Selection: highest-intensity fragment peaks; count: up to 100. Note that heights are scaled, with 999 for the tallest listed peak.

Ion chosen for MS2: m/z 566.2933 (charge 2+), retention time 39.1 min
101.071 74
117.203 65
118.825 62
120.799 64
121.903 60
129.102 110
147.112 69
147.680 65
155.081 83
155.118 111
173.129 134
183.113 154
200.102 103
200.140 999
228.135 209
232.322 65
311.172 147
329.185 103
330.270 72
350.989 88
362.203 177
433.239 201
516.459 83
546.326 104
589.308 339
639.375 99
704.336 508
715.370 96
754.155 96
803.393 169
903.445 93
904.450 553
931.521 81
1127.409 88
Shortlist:
  NITVN[+0.9840]QAQSR | 0.80
Neutral mass: 1130.572 Da
Fragment matches: imm. Q = 101.071; internal-QA = 200.102; a2 = 200.140; b2 = 228.135; b3-H2O = 311.172; b3 = 329.185; y5 = 589.308; y6 = 704.336; y8 = 904.450

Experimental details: The study covers Physcomitrium patens and Arabidopsis thaliana. Digestion was done with trypsin. The measurements were made on Q Exactive.